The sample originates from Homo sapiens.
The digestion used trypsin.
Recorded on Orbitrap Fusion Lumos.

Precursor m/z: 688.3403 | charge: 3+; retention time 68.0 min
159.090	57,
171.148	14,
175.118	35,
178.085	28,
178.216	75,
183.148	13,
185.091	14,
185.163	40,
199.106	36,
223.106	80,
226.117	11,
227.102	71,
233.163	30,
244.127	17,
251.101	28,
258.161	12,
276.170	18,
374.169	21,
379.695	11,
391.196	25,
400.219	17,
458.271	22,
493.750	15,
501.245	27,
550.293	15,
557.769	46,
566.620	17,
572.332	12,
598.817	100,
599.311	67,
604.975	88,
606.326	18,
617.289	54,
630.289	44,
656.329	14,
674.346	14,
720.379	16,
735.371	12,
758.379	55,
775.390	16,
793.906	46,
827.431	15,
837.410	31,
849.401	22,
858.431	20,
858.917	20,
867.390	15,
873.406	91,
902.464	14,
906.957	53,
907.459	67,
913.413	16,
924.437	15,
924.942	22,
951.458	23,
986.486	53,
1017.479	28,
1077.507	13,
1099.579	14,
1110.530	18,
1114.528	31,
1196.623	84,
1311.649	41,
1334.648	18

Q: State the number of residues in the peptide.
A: Length: 16 residues.

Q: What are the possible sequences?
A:
1. YSPEFKDPLIDKEYYR (prob. 99%)

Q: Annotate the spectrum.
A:
  175.12 y1
  185.09 SP internal
  199.11 PE-28 internal
  223.11 a2
  227.10 PE internal
  244.13 KD internal
  251.10 b2
  276.17 FK internal
  374.17 PEF internal
  379.70 y5^2
  391.20 FKD internal
  493.75 y7^2
  501.25 y3
  550.29 y8^2
  598.82 y9^2
  604.98 y14^3
  617.29 PEFKD internal
  630.29 y4
  656.33 y10^2
  720.38 y11^2
  758.38 y5
  793.91 y12^2
  858.43 y13^2
  867.39 b7
  873.41 y6
  906.96 y14^2
  907.46 y14^2+i
  986.49 y7
  1077.51 b9
  1099.58 y8
  1196.62 y9
  1311.65 y10